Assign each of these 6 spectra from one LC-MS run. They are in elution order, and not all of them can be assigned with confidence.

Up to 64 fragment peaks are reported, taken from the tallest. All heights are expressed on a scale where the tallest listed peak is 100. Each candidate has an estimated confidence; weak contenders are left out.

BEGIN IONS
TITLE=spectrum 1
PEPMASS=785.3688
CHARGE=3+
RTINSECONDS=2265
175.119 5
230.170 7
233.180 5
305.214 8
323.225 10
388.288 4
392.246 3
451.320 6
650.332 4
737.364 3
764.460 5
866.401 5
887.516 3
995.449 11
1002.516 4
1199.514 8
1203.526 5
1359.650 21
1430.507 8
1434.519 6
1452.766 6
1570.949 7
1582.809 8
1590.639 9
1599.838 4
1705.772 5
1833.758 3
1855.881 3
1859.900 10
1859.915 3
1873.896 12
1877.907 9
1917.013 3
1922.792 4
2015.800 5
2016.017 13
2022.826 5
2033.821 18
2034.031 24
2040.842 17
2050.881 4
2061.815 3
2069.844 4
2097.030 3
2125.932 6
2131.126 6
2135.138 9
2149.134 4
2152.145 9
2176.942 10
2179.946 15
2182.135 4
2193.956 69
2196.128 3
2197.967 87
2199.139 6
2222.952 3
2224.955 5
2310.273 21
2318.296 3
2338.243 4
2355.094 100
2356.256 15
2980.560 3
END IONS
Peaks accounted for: 1359.650 (y(9)), 995.449 (b(6)), 1590.639 (b(11)), 305.214 (whole tag), 451.320 (y(1)), 764.460 (y(4)), 866.401 (b(5)), 650.332 (b(3)), 1002.516 (y(6)), 392.246 (b(1)), 737.364 (b(4))
Putative IDs:
* (tmtpro)-SEESEEPMETDQNAK(tmtpro) with a sodium ion in place of a proton (+21.982 Da); the site is not settled, 40%

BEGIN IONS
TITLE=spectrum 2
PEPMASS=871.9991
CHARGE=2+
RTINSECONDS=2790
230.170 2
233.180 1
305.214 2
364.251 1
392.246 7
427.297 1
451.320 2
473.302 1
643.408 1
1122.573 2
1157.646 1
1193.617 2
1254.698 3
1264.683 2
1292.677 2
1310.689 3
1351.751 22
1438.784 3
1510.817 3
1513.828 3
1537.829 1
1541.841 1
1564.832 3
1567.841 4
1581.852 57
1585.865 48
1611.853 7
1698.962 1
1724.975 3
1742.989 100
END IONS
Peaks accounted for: 1742.989 (p), 1351.751 (y(10)), 392.246 (b(1)), 1254.698 (y(9)), 1264.683 (a(10)), 1122.573 (b(8)), 1193.617 (b(9)), 451.320 (y(1)), 1292.677 (b(10)), 305.214 (whole tag), 364.251 (a(1)), 1157.646 (y(8))
Putative IDs:
* (tmtpro)-SPPGQVTEAVK(tmtpro) with a sodium ion in place of a proton (+21.982 Da) (unlocalised), 40%

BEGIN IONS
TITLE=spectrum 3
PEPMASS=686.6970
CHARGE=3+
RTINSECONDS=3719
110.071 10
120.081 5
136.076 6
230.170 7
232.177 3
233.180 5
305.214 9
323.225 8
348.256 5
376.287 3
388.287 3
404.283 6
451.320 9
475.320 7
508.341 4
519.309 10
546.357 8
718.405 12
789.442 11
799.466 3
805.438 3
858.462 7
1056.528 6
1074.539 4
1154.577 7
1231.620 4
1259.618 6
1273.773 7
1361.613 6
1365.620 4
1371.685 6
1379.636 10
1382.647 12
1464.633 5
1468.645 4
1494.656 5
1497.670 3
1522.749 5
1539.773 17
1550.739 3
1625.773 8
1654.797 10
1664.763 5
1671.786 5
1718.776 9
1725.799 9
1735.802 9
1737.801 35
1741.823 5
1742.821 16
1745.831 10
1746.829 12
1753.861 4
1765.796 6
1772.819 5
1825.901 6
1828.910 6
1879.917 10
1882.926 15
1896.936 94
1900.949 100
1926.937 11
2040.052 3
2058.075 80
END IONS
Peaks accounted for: 2058.075 (p), 1539.773 (y(11)), 1654.797 (y(12)), 519.309 (b(2)), 305.214 (whole tag), 451.320 (y(1)), 1154.577 (y(7)), 136.076 (Y immonium), 1259.618 (b(9)), 404.283 (b(1)), 1522.749 (y(11)-17), 120.081 (F immonium), 508.341 (y(2)), 1231.620 (a(9)), 805.438 (b(5)), 376.287 (a(1)), 1550.739 (b(11)), 799.466 (y(4))
Putative IDs:
* (tmtpro)-VDQSAVGFEYQGK(tmtpro) + a sodium ion in place of a proton (+21.982 Da) (site open), 40%

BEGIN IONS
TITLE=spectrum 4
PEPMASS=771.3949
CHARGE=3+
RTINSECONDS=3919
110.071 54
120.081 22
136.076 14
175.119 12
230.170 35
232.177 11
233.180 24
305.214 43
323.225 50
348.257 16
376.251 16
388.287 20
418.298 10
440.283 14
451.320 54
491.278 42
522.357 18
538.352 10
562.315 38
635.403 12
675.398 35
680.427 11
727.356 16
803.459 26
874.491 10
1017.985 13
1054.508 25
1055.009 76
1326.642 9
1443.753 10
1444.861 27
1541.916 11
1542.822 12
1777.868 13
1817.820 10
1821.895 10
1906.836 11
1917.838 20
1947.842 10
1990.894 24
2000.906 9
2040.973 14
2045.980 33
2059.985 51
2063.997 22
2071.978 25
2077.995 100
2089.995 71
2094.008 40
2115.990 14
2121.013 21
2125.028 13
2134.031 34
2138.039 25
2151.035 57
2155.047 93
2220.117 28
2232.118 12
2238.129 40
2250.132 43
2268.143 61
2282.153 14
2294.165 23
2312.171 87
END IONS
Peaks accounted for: 2312.171 (p), 451.320 (y(1)), 305.214 (whole tag), 491.278 (b(2)), 562.315 (b(3)), 675.398 (b(4)), 803.459 (b(5)), 120.081 (F immonium), 522.357 (y(2)), 348.257 (a(1)), 376.251 (b(1)), 680.427 (y(4)), 1821.895 (y(15)), 874.491 (b(6))
Putative IDs:
* (tmtpro)-ADALQAGASQFETSAAK(tmtpro) with a calcium ion in place of two protons (+37.947 Da); the site is not settled, 90%

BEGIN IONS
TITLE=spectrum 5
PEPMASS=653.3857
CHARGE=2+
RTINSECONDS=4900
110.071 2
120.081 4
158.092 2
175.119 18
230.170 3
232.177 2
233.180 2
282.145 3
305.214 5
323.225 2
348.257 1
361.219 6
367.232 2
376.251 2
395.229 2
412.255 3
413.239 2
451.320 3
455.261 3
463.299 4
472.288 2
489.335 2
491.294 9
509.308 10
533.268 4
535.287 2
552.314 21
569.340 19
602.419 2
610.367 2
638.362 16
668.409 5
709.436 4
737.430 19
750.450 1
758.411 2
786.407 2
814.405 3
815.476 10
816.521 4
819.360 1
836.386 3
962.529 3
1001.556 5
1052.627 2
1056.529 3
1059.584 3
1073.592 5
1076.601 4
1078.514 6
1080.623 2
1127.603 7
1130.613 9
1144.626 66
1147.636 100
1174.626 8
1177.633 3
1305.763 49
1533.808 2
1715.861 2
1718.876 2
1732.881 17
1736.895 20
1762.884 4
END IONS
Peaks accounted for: 1305.763 (p), 552.314 (y(5)-17), 569.340 (y(5)), 737.430 (b(3)), 175.119 (y(1)), 638.362 (b(2)), 815.476 (y(7)), 491.294 (b(1)), 305.214 (whole tag), 668.409 (y(6)), 463.299 (a(1)), 120.081 (F immonium), 709.436 (a(3)), 455.261 (y(4)-17), 282.145 (int. PPS), 158.092 (y(1)-17), 610.367 (a(2)), 395.229 (int. PPSL), 472.288 (y(4))
Putative IDs:
* (tmtpro)-WFVPPSLR, 99%

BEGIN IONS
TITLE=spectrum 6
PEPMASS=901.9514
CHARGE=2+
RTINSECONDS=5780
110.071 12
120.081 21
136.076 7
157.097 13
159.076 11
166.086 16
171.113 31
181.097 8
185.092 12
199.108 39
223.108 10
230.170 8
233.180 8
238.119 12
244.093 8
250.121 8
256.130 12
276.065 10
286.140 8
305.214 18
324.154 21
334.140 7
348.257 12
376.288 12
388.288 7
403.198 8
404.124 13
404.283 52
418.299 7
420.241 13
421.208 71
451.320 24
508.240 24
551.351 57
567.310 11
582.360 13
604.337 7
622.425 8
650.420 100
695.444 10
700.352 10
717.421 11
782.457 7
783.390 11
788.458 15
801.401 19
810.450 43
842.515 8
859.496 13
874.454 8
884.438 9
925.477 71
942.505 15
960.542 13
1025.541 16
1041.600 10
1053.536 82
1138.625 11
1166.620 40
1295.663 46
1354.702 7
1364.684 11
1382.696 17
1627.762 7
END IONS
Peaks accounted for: 650.420 (b(3)), 1053.536 (b(6)), 925.477 (b(5)), 421.208 (y(4)), 551.351 (b(2)), 404.283 (b(1)), 1295.663 (b(8)), 810.450 (b(4)), 1166.620 (b(7)), 199.108 (int. PT), 171.113 (int. PT-28), 508.240 (y(5)), 120.081 (F immonium), 324.154 (y(3)), 305.214 (whole tag), 1382.696 (b(9)), 166.086 (y(1)), 1025.541 (a(6)), 404.124 (int. C(cam)DQ), 157.097 (int. SP-28), 376.288 (a(1)), 238.119 (int. PTG-18), 256.130 (int. PTG), 185.092 (int. SP), 1364.684 (b(9)-18), 159.076 (int. TG), 1138.625 (a(7)), 276.065 (int. C(cam)D), 223.108 (y(2)), 181.097 (int. PT-18), 403.198 (y(4)-18), 622.425 (a(3)), 244.093 (int. DQ), 286.140 (int. SPT), 782.457 (a(4)), 1354.702 (a(9))
Putative IDs:
* (tmtpro)-VFVC(cam)DQLESPTGF, 99%

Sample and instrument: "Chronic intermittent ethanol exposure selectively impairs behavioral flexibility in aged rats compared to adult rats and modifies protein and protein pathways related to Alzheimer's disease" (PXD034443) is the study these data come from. The sample derives from Rattus norvegicus. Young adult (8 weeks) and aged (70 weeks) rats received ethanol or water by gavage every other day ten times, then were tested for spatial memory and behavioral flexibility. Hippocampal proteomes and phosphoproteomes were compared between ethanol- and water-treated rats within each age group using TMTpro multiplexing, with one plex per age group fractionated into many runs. Recorded for this sample: material: hippocampus; time: aged (70 weeks old at start); tmt mix: ethanol gavage and water gavage rats; fraction: 24. The proteins underwent trypsin digestion. Spectra were acquired on Q Exactive HF.